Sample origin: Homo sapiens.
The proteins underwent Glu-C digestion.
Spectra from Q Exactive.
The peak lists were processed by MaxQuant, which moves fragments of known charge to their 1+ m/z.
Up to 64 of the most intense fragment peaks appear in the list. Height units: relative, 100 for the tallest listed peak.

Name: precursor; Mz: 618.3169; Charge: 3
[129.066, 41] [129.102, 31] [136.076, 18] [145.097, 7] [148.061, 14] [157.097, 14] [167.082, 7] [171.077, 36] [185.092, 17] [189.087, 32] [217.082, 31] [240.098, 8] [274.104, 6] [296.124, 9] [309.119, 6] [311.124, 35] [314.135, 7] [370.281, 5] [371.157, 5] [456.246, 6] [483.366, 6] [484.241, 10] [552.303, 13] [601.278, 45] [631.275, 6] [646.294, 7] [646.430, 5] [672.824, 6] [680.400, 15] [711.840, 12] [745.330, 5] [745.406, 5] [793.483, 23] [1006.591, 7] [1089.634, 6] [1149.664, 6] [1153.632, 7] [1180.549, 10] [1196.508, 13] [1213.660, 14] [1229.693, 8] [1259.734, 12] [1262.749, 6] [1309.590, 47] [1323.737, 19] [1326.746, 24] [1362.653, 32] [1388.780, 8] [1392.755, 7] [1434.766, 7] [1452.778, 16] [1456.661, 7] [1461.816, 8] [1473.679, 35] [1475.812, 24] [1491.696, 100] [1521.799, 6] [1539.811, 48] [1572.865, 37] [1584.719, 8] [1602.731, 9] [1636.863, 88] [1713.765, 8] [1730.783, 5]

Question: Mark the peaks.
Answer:
| m/z | ion |
|---|---|
| 148.061 | y1 +E |
| 311.124 | y2 +Y |
| 552.303 | y4 +KI |
| 680.400 | y5 +K |
| 793.483 | y6 +L |
| 1006.591 | y8 +NV |
| 1153.632 | y9 +M(ox) |
| 1323.737 | y11 +GL |
| 1452.778 | y12 +E |
| 1539.811 | y13 +S |
| 1636.863 | y14 +P |
| 217.082 | b2 +TD |
| 314.135 | b3 +P |
| 1089.634 | y9-CH4SO |
| 1259.734 | y11-CH4SO |
| 1388.780 | y12-CH4SO |
| 1434.766 | y12-H2O |
| 1475.812 | y13-CH4SO |
| 1521.799 | y13-H2O |
| 1572.865 | y14-CH4SO |
| 296.124 | b3-H2O |
| 189.087 | a2 |
| 274.104 | int. SEG |
| 370.281 | int. LKK |
| 371.157 | int. PSEG |
| 483.366 | int. LKKI |
| 484.241 | int. PSEGL |
| 631.275 | int. PSEGLM(ox) |
| 136.076 | imm. Y |

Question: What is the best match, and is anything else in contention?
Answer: TDPSEGLM(ox)NVLKKIYE (confident)

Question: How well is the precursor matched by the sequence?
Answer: Referenced to the computed m/z of 618.3169, the error is 0.0 ppm.

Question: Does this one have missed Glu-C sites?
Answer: 1 missed: after E5.

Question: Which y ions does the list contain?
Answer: y1, y2, y4, y5, y6, y8, y9, y11, y12, y13 and y14.